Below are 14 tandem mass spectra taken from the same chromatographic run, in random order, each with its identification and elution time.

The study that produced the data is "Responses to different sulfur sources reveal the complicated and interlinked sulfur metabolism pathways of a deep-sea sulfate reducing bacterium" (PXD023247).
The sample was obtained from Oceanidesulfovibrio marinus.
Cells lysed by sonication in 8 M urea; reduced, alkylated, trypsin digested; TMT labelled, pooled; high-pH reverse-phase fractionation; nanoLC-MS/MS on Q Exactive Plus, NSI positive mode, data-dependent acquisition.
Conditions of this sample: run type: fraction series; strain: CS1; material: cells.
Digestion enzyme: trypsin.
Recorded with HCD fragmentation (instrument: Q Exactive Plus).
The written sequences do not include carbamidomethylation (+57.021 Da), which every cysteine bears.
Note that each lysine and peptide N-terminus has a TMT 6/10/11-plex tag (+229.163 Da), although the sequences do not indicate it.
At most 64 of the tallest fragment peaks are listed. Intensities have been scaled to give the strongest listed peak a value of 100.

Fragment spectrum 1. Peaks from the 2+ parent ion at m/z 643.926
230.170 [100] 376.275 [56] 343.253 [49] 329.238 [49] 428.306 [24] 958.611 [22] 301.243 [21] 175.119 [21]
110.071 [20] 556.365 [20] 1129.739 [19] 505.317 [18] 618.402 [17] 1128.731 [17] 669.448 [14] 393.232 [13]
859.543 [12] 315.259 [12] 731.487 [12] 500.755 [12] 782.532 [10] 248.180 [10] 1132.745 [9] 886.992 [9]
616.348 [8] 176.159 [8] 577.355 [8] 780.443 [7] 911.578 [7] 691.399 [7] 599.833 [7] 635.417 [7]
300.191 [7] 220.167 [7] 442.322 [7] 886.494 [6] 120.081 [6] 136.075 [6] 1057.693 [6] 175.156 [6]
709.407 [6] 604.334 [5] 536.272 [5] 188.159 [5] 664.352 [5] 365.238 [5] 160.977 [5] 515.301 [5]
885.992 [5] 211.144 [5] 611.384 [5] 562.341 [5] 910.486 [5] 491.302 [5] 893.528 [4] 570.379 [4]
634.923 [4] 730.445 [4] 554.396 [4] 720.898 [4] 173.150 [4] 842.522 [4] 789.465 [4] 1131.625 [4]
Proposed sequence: LVNLLEK (very strong)
Fragment matches: cleaved tag = 230.170 | a1 = 315.259 | b1 = 343.253 | y1 = 376.275 | b2 = 442.322 | y2 = 505.317 | b3 = 556.365 | y3 = 618.402 | precursor-H2O²⁺ = 634.923 | precursor-NH3²⁺ = 635.417 | b4 = 669.448 | y4 = 731.487 | b5 = 782.532 | b6 = 911.578
Probable second peptide in the scan: YLAFADK/2 at m/z 643.38, with y2 = 491.302 | y3 = 562.341 | b3 = 577.355 | y4 = 709.407 | y5 = 780.443 | y6 = 893.528 | b6 = 910.486
Retention time: 41.1 min

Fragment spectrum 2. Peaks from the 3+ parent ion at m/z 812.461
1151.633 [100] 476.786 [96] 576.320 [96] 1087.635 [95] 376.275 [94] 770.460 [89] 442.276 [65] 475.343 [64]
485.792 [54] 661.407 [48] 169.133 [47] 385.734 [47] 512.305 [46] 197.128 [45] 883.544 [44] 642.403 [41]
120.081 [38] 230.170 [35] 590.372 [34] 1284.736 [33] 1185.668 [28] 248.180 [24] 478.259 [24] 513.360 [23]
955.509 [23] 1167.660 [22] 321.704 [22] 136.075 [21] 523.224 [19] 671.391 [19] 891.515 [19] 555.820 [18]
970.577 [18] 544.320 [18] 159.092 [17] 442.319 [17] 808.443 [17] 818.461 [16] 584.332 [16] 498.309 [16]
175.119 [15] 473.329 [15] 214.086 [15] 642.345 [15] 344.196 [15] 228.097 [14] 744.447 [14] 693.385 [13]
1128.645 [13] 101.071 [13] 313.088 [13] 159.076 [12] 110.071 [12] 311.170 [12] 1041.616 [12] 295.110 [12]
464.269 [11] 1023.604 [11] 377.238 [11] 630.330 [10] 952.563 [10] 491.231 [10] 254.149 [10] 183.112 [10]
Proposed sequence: VIAEQLSASGVPVFM(+15.99)ADVK (very strong)
Fragment matches: immonium Q = 101.071 | immonium F = 120.081 | int(SA) = 159.076 | int(VP-CO) = 169.133 | int(VP) = 197.128 | cleaved tag = 230.170 | int(GVP) = 254.149 | int(FM(+15.99)) = 295.110 | int(PVF) = 344.196 | y1 = 376.275 | b2 = 442.319 | y2 = 475.343 | y6²⁺ = 478.259 | int(PVFM(+15.99)) = 491.231 | b3 = 513.360 | y8-CH4SO²⁺ = 544.320 | y8²⁺ = 576.320 | y3 = 590.372 | b4 = 642.403 | y4 = 661.407 | y5-CH4SO = 744.447 | b5 = 770.460 | y5 = 808.443 | b6 = 883.544 | y6-CH4SO = 891.515 | b7-H2O = 952.563 | y6 = 955.509 | b7 = 970.577 | b8-H2O = 1023.604 | b8 = 1041.616 | y8-CH4SO = 1087.635 | b9 = 1128.645 | y8 = 1151.633 | b10-H2O = 1167.660 | b10 = 1185.668 | b11 = 1284.736
Retention time: 52.2 min

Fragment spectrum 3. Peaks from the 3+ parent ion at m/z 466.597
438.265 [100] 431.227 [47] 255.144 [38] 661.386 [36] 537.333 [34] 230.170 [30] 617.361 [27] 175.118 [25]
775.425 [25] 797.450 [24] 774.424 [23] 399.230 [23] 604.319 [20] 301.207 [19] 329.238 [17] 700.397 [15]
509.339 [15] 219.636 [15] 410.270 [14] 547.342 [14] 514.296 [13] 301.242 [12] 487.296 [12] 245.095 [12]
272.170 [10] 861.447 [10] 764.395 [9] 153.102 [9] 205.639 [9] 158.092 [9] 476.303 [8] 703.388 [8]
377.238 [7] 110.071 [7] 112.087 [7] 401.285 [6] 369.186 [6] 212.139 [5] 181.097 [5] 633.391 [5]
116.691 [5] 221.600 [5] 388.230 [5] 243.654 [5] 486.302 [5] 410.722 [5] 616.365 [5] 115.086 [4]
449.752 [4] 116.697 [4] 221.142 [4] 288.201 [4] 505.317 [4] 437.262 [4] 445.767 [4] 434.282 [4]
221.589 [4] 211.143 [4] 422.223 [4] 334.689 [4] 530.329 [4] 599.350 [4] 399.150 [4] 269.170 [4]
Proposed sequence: AHVPM(+15.99)SEILR (very strong)
Fragment matches: immonium H = 110.071 | immonium R-NH3 = 112.087 | y1-NH3 = 158.092 | y1 = 175.118 | b2²⁺ = 219.636 | cleaved tag = 230.170 | int(PM(+15.99)) = 245.095 | b3²⁺ = 269.170 | y2 = 288.201 | b1 = 301.207 | y7-CH4SO²⁺ = 399.230 | y3 = 401.285 | a2 = 410.270 | y7-H2O²⁺ = 422.223 | y7²⁺ = 431.227 | b2 = 438.265 | a3 = 509.339 | y4 = 530.329 | b3 = 537.333 | y5-H2O = 599.350 | y5 = 617.361 | y6-CH4SO = 700.397 | y6 = 764.395 | y7-CH4SO = 797.450 | y7 = 861.447
Retention time: 21.2 min

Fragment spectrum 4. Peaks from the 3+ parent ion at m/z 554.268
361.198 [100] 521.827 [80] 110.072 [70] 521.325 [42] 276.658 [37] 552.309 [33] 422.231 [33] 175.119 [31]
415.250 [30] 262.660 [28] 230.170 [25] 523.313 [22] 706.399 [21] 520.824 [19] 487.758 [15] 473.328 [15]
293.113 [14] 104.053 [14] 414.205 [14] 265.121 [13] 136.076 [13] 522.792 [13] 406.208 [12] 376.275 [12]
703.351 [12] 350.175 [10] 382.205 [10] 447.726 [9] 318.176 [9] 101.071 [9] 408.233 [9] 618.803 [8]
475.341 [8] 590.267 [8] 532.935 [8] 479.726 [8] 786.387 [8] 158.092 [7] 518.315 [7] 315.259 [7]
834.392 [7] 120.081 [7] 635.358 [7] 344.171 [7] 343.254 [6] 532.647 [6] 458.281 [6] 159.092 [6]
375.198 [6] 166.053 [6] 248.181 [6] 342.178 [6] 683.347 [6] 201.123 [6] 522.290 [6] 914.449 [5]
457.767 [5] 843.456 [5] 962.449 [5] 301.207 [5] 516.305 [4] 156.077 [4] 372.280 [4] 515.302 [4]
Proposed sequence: ANHM(+15.99)QMLNDWR (strong) / ANHMQM(+15.99)LNDWR (very weak)
Fragment matches (best match): immonium Q = 101.071 | immonium M = 104.053 | immonium H = 110.072 | y1-NH3 = 158.092 | immonium W = 159.092 | y1 = 175.119 | cleaved tag = 230.170 | b3²⁺ = 276.658 | b1 = 301.207 | y2-NH3 = 344.171 | b4²⁺ = 350.175 | y2 = 361.198 | b5²⁺ = 414.205 | b2 = 415.250 | b6²⁺ = 479.726 | precursor-CH4SO³⁺ = 532.935 | b3 = 552.309 | y4 = 590.267 | y5 = 703.351 | y6 = 834.392 | y7 = 962.449
Retention time: 22.5 min

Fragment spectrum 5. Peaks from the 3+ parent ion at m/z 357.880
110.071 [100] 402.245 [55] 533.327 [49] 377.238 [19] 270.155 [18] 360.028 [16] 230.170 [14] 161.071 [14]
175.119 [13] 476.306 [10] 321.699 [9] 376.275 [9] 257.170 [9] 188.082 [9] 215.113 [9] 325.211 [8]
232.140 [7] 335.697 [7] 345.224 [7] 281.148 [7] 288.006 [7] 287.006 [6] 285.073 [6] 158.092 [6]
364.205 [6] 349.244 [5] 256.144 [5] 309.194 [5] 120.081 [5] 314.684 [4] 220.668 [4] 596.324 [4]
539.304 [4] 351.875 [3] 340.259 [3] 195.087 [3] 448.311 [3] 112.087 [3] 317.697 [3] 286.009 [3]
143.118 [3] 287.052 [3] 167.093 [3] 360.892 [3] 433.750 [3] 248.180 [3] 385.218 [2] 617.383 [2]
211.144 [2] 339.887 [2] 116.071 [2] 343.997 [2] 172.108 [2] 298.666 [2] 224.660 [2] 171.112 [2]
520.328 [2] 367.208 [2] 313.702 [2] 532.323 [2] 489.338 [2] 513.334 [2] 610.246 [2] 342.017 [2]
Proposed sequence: FVGHGIGR (very strong)
Fragment matches: immonium H = 110.071 | immonium R-NH3 = 112.087 | immonium F = 120.081 | int(GI-CO) = 143.118 | y1-NH3 = 158.092 | int(GH-CO) = 167.093 | int(GI) = 171.112 | y1 = 175.119 | int(GH) = 195.087 | y2-NH3 = 215.113 | cleaved tag = 230.170 | y2 = 232.140 | y5²⁺ = 270.155 | y6²⁺ = 298.666 | b4²⁺ = 335.697 | y3 = 345.224 | a1 = 349.244 | precursor-H2O³⁺ = 351.875 | b5²⁺ = 364.205 | b1 = 377.238 | y4-NH3 = 385.218 | y4 = 402.245 | a2 = 448.311 | b2 = 476.306 | b3 = 533.327 | y5 = 539.304 | y6 = 596.324
Retention time: 19.1 min

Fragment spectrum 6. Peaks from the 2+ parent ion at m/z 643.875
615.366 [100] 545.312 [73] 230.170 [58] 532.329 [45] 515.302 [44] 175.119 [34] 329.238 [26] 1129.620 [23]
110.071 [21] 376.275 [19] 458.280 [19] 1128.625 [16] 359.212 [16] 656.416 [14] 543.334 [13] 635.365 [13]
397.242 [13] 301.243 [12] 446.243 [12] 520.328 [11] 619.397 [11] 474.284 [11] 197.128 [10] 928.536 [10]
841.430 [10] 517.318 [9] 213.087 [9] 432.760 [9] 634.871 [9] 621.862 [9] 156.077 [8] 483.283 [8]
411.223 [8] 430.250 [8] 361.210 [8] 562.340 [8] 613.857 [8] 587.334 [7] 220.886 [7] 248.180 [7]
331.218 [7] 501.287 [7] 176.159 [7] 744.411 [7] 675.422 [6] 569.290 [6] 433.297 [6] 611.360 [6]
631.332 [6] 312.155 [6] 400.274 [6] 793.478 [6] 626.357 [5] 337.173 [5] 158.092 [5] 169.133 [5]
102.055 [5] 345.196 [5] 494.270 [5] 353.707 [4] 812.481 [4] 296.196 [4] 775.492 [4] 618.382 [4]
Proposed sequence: EALLHATFR (very strong)
Fragment matches: immonium E = 102.055 | immonium H = 110.071 | y1-NH3 = 158.092 | y1 = 175.119 | cleaved tag = 230.170 | a1 = 331.218 | b1 = 359.212 | b5²⁺ = 397.242 | b2 = 430.250 | b6²⁺ = 432.760 | b7-H2O²⁺ = 474.284 | b7²⁺ = 483.283 | y4 = 494.270 | b3 = 543.334 | y5 = 631.332 | precursor-H2O²⁺ = 634.871 | precursor-NH3²⁺ = 635.365 | b4 = 656.416 | y6 = 744.411 | b5 = 793.478 | y8 = 928.536
Retention time: 29.5 min

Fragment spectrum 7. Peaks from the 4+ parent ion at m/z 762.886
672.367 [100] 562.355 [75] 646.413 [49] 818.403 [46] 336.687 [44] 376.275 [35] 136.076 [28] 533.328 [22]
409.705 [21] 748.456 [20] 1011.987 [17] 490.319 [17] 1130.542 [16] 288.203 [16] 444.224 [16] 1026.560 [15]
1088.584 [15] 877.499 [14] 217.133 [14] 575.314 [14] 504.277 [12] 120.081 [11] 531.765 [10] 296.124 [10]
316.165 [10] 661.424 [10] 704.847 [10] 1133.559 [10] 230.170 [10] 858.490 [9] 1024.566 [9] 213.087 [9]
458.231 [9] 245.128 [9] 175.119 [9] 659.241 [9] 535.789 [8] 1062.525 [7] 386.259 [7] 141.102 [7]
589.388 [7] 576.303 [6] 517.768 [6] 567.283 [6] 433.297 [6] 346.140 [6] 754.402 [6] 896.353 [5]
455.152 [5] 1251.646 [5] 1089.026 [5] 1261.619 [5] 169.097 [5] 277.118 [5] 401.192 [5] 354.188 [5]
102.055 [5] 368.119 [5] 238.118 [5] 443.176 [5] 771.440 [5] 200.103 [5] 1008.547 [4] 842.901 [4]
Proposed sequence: GVFLPDTEYLGFSHDDPGTVPASELR (very strong)
Fragment matches: immonium E = 102.055 | immonium F = 120.081 | immonium Y = 136.076 | int(PA-CO) = 141.102 | int(PA) = 169.097 | y1 = 175.119 | int(PD) = 213.087 | cleaved tag = 230.170 | y2 = 288.203 | y6²⁺ = 336.687 | int(HDD) = 368.119 | b2 = 386.259 | int(PDTE) = 443.176 | int(SHDD) = 455.152 | y4 = 504.277 | b3 = 533.328 | y5 = 575.314 | b4 = 646.413 | y6 = 672.367 | y7-NH3 = 754.402 | y7 = 771.440 | y16²⁺ = 842.901 | b6 = 858.490 | y10-H2O = 1008.547 | b16²⁺ = 1011.987 | y10 = 1026.560 | b8 = 1088.584 | b18²⁺ = 1089.026 | b19-H2O²⁺ = 1130.542 | b9 = 1251.646
Retention time: 50.4 min

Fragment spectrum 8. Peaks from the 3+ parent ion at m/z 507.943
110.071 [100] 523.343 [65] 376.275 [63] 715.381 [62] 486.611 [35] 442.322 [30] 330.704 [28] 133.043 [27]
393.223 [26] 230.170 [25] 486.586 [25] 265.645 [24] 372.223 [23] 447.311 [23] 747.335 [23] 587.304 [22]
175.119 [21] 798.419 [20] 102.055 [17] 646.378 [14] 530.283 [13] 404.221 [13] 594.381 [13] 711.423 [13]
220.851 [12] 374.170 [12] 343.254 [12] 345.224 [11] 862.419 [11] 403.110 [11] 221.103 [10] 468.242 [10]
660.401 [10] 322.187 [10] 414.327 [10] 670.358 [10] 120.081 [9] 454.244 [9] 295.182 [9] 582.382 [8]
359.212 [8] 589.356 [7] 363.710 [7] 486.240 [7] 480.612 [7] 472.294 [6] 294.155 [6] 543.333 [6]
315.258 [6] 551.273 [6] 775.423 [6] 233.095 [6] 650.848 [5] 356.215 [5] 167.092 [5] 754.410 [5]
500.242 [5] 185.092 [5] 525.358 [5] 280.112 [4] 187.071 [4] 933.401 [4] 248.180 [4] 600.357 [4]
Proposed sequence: ELAGDM(+15.99)HFK (very strong)
Fragment matches: immonium E = 102.055 | immonium H = 110.071 | immonium F = 120.081 | cleaved tag = 230.170 | y3²⁺ = 330.704 | b1 = 359.212 | y4-CH4SO²⁺ = 372.223 | y1 = 376.275 | y4²⁺ = 404.221 | b2 = 472.294 | precursor-CH4SO³⁺ = 486.611 | b7²⁺ = 500.242 | y2 = 523.343 | b3 = 543.333 | b4 = 600.357 | y3 = 660.401 | b5 = 715.381 | b6-CH4SO = 798.419 | b6 = 862.419
Probable second peptide in the scan: IVM(+15.99)GECGHAFR/3 at m/z 507.92, with y1 = 175.119 | y2 = 322.187 | y3 = 393.223 | b2 = 442.322 | y4 = 530.283 | y5 = 587.304 | b3 = 589.356 | b4 = 646.378 | y6 = 747.335 | b5 = 775.423 | y8 = 933.401
Retention time: 22.6 min

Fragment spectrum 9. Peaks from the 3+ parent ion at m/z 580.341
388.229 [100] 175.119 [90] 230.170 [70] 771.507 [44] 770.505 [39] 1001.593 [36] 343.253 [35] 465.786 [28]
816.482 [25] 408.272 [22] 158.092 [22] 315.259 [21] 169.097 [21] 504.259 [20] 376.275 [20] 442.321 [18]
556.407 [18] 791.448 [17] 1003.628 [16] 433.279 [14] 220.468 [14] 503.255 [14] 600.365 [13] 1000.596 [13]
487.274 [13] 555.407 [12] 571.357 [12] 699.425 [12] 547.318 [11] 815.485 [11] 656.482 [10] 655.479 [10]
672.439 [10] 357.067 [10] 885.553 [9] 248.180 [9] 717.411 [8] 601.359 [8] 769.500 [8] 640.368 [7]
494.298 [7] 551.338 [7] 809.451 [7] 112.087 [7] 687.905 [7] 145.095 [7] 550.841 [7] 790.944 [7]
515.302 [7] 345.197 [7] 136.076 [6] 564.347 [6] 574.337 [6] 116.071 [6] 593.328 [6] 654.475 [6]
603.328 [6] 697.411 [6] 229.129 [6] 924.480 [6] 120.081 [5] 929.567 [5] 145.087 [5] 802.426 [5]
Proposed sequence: KLDDYVSLATR (strong)
Fragment matches: immonium R-NH3 = 112.087 | immonium Y = 136.076 | y1-NH3 = 158.092 | y1 = 175.119 | cleaved tag = 230.170 | b3²⁺ = 408.272 | b4²⁺ = 465.786 | y5 = 547.318 | precursor-H2O³⁺ = 574.337 | b7²⁺ = 640.368 | b8-H2O²⁺ = 687.905 | y7-H2O = 791.448 | y7 = 809.451 | y8 = 924.480
Retention time: 35.2 min

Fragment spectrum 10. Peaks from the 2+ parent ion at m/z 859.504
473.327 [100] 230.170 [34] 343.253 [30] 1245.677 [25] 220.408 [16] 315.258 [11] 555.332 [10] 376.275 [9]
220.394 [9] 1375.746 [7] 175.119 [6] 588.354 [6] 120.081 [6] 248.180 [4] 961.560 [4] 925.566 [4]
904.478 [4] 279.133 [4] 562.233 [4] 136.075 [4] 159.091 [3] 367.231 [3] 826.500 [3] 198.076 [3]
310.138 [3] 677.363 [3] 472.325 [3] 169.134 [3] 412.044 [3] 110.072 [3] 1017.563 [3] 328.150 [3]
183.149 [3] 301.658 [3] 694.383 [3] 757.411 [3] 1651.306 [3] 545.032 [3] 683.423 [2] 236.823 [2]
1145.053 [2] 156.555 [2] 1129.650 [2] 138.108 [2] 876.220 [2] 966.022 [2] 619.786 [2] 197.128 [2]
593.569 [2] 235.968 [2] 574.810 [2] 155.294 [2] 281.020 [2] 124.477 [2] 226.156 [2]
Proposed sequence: LPDMAFIIDPK (very strong)
Fragment matches: immonium F = 120.081 | cleaved tag = 230.170 | a1 = 315.258 | b1 = 343.253 | y1 = 376.275 | y2 = 473.327 | b3 = 555.332 | int(PDMAF) = 562.233 | y3 = 588.354 | y4-H2O = 683.423 | b5 = 757.411 | b6 = 904.478 | b7 = 1017.563 | b9 = 1245.677 | y10 = 1375.746
Retention time: 58.5 min

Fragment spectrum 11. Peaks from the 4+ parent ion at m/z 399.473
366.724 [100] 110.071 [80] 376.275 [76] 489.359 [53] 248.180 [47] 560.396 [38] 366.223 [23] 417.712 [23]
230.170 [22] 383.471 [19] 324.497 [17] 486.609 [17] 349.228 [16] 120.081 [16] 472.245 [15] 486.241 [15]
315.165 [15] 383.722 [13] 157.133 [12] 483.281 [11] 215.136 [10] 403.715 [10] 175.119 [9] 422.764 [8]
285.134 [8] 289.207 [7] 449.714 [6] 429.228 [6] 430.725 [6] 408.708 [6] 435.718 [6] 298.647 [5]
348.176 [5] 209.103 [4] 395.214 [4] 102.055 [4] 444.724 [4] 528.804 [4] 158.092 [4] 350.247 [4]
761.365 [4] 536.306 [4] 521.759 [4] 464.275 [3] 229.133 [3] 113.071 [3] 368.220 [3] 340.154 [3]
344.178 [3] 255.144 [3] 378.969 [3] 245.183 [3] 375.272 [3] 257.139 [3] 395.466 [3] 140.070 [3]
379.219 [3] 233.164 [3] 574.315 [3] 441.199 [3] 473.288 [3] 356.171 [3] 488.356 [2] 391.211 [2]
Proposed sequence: M(+15.99)GSETFHALK (very strong)
Fragment matches: immonium E = 102.055 | immonium H = 110.071 | immonium F = 120.081 | cleaved tag = 230.170 | y2²⁺ = 245.183 | y4²⁺ = 349.228 | int(FHA) = 356.171 | y1 = 376.275 | precursor-CH4SO⁴⁺ = 383.471 | precursor-CH4SO⁴⁺ iso1 = 383.722 | precursor-NH3⁴⁺ = 395.214 | precursor-NH3⁴⁺ iso1 = 395.466 | y5²⁺ = 422.764 | y6²⁺ = 473.288 | y2 = 489.359 | y7-H2O²⁺ = 528.804 | y3 = 560.396
Retention time: 18.8 min

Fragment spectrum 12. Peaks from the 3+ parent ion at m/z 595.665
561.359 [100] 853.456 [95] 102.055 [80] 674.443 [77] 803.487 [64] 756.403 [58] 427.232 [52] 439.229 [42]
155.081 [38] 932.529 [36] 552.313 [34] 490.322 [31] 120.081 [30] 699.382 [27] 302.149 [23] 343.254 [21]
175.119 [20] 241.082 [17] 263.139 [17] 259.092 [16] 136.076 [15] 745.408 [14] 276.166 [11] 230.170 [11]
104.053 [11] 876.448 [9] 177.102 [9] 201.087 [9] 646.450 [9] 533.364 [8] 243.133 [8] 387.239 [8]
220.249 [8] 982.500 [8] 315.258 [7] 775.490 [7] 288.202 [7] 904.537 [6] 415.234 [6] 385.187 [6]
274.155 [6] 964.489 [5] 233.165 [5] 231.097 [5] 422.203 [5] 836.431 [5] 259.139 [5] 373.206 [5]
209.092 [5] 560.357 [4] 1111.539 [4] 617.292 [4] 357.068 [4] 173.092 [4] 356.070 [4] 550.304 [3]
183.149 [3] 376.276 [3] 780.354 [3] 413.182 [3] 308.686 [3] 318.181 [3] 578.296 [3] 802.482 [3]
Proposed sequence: LFALEEPGFIYTR (very strong)
Fragment matches: immonium E = 102.055 | immonium F = 120.081 | immonium Y = 136.076 | int(PG) = 155.081 | y1 = 175.119 | cleaved tag = 230.170 | int(EE-CO) = 231.097 | int(EE-H2O) = 241.082 | int(LE) = 243.133 | int(EE) = 259.092 | y2-NH3 = 259.139 | y2 = 276.166 | int(PGF) = 302.149 | a1 = 315.258 | int(GFI) = 318.181 | b1 = 343.254 | int(PGFI) = 415.234 | y3-NH3 = 422.203 | y7²⁺ = 427.232 | y3 = 439.229 | b2 = 490.322 | a3 = 533.364 | y4 = 552.313 | b3 = 561.359 | int(PGFIY) = 578.296 | a4 = 646.450 | b4 = 674.443 | y5 = 699.382 | y6 = 756.403 | a5 = 775.490 | b5 = 803.487 | y7-NH3 = 836.431 | y7 = 853.456 | a6 = 904.537 | b6 = 932.529 | y8-H2O = 964.489 | y8 = 982.500 | y9 = 1111.539
Retention time: 55.8 min

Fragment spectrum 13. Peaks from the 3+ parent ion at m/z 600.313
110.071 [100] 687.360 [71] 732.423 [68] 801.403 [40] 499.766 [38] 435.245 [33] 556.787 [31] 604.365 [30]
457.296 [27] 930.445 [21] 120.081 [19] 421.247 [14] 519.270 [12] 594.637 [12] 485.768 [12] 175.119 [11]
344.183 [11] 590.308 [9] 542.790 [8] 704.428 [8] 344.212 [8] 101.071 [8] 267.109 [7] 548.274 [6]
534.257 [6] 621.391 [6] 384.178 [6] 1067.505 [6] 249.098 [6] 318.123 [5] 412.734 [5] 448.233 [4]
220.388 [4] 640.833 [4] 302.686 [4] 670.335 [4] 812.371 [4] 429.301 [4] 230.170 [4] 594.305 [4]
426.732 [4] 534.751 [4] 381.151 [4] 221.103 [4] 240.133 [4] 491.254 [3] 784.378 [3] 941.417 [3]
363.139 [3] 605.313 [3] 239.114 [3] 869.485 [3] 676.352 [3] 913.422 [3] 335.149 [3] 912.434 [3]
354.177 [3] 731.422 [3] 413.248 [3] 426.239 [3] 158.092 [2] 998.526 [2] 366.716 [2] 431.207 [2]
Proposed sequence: NIFQHENPAALCR (very strong)
Fragment matches: immonium Q = 101.071 | immonium H = 110.071 | immonium F = 120.081 | y1-NH3 = 158.092 | y1 = 175.119 | cleaved tag = 230.170 | int(HE-CO) = 239.114 | int(PAA) = 240.133 | int(HE-H2O) = 249.098 | int(HE) = 267.109 | y2-NH3 = 318.123 | y2 = 335.149 | y6²⁺ = 344.183 | b1 = 344.212 | int(NPAA) = 354.177 | int(HEN-H2O) = 363.139 | int(HEN) = 381.151 | b5-H2O²⁺ = 426.239 | b5-NH3²⁺ = 426.732 | a2 = 429.301 | y3-NH3 = 431.207 | b5²⁺ = 435.245 | y3 = 448.233 | b2 = 457.296 | b6-NH3²⁺ = 491.254 | b6²⁺ = 499.766 | y4 = 519.270 | y9²⁺ = 534.257 | b7-NH3²⁺ = 548.274 | b7²⁺ = 556.787 | y5 = 590.308 | precursor-H2O³⁺ = 594.305 | precursor-NH3³⁺ = 594.637 | b3 = 604.365 | b8²⁺ = 605.313 | b9²⁺ = 640.833 | y6-NH3 = 670.335 | b10²⁺ = 676.352 | y6 = 687.360 | a4 = 704.428 | b4 = 732.423 | y7-NH3 = 784.378 | y7 = 801.403 | b5 = 869.485 | y8-H2O = 912.434 | y8-NH3 = 913.422 | y8 = 930.445 | b6 = 998.526 | y9 = 1067.505
Retention time: 27.7 min

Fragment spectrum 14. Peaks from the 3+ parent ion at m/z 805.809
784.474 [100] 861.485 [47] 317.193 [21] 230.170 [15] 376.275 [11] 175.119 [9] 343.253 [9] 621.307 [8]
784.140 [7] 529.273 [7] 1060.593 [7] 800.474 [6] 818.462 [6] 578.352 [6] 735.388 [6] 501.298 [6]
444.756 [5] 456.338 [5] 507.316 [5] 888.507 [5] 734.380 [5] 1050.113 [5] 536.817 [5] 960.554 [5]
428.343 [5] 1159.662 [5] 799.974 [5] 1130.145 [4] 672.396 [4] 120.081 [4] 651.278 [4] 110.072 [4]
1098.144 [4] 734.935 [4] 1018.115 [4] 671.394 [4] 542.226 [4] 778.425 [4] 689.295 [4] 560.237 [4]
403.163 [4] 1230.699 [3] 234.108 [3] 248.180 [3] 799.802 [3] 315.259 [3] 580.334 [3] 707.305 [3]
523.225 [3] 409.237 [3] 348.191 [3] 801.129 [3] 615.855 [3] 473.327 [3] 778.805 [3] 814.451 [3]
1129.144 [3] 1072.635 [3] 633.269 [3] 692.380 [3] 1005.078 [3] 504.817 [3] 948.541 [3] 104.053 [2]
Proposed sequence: LIM(+15.99)VDALALAVSSKPDAAR (very strong)
Fragment matches: immonium M = 104.053 | y1 = 175.119 | cleaved tag = 230.170 | a1 = 315.259 | y3 = 317.193 | b1 = 343.253 | a2 = 428.343 | b2 = 456.338 | y5 = 529.273 | y9²⁺ = 580.334 | y10²⁺ = 615.855 | y11²⁺ = 672.396 | precursor-CH4SO³⁺ = 784.474 | precursor-H2O³⁺ = 799.802 | y14²⁺ = 799.974 | y14²⁺ iso1 = 800.474 | b6 = 888.507 | b16²⁺ = 1050.113 | y8 = 1060.593 | b8 = 1072.635 | y9 = 1159.662 | y10 = 1230.699
Retention time: 53.3 min